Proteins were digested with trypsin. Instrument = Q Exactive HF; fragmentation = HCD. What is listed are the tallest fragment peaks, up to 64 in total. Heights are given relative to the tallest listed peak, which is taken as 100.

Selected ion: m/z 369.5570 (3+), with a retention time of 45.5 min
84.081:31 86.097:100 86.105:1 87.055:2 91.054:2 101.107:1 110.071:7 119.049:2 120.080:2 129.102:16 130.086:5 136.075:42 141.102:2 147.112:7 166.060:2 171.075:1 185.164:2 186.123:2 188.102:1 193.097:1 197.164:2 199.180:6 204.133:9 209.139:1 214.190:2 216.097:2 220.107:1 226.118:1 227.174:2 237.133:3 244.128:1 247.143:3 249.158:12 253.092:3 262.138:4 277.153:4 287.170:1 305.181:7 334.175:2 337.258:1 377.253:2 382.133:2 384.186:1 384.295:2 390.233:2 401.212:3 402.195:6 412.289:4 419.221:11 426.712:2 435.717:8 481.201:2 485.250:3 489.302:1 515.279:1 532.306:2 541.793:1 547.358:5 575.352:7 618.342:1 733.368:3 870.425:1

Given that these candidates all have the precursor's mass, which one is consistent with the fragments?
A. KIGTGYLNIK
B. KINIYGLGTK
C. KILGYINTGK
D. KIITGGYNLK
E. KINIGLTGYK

C
The b and y ion matches total 1 for A, 2 for B, 7 for C, 1 for D and 1 for E.

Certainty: firm
Labelled peaks:
K-NH3 immonium: 84.081
L/I immonium: 86.097
N immonium: 87.055
a1: 101.107
y1-H2O: 129.102
y1-NH3: 130.086
Y immonium: 136.075
y1: 147.112
y2-H2O: 186.123
internal NT-CO: 188.102
y2: 204.133
a2: 214.190
internal NT: 216.097
internal YI-CO: 249.158
internal YI: 277.153
y3-H2O: 287.170
y3: 305.181
internal LGY: 334.175
b3-H2O: 337.258
a4: 384.295
y4-H2O: 401.212
y4-NH3: 402.195
b4: 412.289
y4: 419.221
y5-NH3: 515.279
y5: 532.306
a5: 547.358
b5: 575.352
Likely co-fragmented peptide: IIYIVHDEVKDK (4+, m/z 368.71): b2 227.174, y2 262.138, b3 390.233, y4 489.302, y5 618.342, y6 733.368, y7 870.425